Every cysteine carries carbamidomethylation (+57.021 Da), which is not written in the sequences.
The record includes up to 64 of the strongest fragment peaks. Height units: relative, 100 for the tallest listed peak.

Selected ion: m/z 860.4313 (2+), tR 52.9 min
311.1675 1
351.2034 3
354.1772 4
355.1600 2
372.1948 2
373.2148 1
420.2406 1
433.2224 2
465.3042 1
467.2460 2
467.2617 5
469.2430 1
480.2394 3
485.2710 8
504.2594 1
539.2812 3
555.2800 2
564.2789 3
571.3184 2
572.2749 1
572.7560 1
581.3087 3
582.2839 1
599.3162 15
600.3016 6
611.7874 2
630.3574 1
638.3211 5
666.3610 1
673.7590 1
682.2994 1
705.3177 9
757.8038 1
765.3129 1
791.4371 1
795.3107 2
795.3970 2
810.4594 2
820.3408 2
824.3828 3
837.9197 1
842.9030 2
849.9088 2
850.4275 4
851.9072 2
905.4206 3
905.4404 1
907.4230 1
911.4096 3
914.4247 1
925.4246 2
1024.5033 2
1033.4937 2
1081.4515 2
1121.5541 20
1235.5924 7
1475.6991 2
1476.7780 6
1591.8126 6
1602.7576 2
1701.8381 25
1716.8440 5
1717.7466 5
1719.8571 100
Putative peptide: ENKINPISGEASEGFK - confident
Elemental formula: C74H118N20O27; Calculated mass: 1718.8475 Da; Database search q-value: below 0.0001; Protein's organism: Schizosaccharomyces pombe; Order not shown by the fragments: E1-N2, G9-E10, A11-S12, G14-K16
Assigned peaks:
311.1675 1 unknown
351.2034 3 y3
354.1772 4 b3-H2O
355.1600 2 b3-NH3
372.1948 2 b3
373.2148 1 unknown
420.2406 1 unknown
433.2224 2 unknown
465.3042 1 unknown
467.2460 2 unknown
467.2617 5 b4-H2O
469.2430 1 unknown
480.2394 3 y4
485.2710 8 b4
504.2594 1 unknown
539.2812 3 unknown
555.2800 2 PISGEA internal
564.2789 3 unknown
571.3184 2 a5
572.2749 1 unknown
572.7560 1 unknown
581.3087 3 b5-H2O
582.2839 1 b5-NH3
599.3162 15 b5
600.3016 6 unknown
611.7874 2 unknown
630.3574 1 unknown
638.3211 5 y6
666.3610 1 unknown
673.7590 1 unknown
682.2994 1 unknown
705.3177 9 b14-NH3 2+
757.8038 1 unknown
765.3129 1 unknown
791.4371 1 b7-H2O
795.3107 2 unknown
795.3970 2 unknown
810.4594 2 unknown
820.3408 2 unknown
824.3828 3 y8
837.9197 1 unknown
842.9030 2 unknown
849.9088 2 unknown
850.4275 4 unknown
851.9072 2 parent-NH3 2+
905.4206 3 unknown
905.4404 1 unknown
907.4230 1 unknown
911.4096 3 y9
914.4247 1 unknown
925.4246 2 unknown
1024.5033 2 y10
1033.4937 2 unknown
1081.4515 2 unknown
1121.5541 20 y11
1235.5924 7 y12
1475.6991 2 unknown
1476.7780 6 y14
1591.8126 6 unknown
1602.7576 2 unknown
1701.8381 25 unknown
1716.8440 5 unknown
1717.7466 5 unknown
1719.8571 100 parent

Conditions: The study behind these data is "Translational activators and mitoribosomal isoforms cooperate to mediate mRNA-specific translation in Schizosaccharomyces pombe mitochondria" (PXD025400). Species: Schizosaccharomyces pombe 927. The study identifies translational activators (Cbp7, Cbp8) and partners controlling Cytb and Cox1 synthesis in fission yeast mitochondria. cMyc-tagged Cbp7, Mrh5 and Ppr4 were immunoprecipitated from mitochondrial extracts, with an untagged wild type as control, and co-purifying proteins were identified by LC-MS/MS. Sample details: material: mitochondria; extract: anti-cMyc immunoprecipitate. Digestion of the proteins employed trypsin. Instrument used: timsTOF Pro.